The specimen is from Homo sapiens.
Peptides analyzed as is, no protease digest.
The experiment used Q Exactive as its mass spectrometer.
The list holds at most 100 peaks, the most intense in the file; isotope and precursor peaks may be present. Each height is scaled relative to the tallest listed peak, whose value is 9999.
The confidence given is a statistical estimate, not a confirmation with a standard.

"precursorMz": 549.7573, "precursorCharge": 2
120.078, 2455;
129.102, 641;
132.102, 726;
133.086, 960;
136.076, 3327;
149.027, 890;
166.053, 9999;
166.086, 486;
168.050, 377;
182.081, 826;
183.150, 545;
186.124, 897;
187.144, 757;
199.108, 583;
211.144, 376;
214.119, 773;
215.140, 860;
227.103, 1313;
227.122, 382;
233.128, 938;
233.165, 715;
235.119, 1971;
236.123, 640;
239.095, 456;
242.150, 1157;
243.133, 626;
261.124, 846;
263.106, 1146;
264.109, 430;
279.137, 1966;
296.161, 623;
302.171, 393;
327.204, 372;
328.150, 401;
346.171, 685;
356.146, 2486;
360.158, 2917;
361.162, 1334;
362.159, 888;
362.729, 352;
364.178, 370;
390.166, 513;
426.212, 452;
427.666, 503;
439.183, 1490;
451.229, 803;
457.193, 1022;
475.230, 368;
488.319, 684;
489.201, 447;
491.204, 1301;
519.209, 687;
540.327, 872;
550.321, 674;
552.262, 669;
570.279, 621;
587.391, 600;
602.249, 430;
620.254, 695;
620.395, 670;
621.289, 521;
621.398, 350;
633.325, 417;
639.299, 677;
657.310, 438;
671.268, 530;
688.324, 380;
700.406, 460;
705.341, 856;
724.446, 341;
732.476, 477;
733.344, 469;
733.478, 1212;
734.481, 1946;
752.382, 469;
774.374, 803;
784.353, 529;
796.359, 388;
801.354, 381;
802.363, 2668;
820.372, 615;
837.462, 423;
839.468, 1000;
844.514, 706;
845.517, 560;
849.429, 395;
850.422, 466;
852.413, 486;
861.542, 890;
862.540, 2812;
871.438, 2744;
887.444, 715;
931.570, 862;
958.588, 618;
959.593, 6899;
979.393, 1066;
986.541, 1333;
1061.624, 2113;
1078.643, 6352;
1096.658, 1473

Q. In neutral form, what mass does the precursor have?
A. Neutral mass: 1097.500 Da; formula: (m/z − 1.00728) × 2.

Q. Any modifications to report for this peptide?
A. Yes, specifically oxidation on M9.

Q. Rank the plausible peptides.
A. YPEETLSLM(+15.99)
Conf.: 0.99

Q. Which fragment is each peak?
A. {"166.053": "y1+", "279.137": "y2+", "261.124": "b2+", "390.166": "b3+", "519.209": "b4+", "620.254": "b5+", "733.344": "b6+", "820.372": "b7+", "215.140": "y2-CH4SO+", "302.171": "y3-CH4SO+", "871.438": "y8-CH4SO+", "602.249": "b5-H2O+", "802.363": "b7-H2O+", "233.128": "a2+", "705.341": "a6+", "356.146": "internal PEE", "457.193": "internal PEET", "570.279": "internal PEETL", "657.310": "internal PEETLS", "136.076": "imm Y"}
Likely interfering peptide: LFDHVTVRI/2 at m/z 550.32, with y1+ 132.102, y4+ 488.319, y5+ 587.391, y6+ 724.446, y7+ 839.468, y8+ 986.541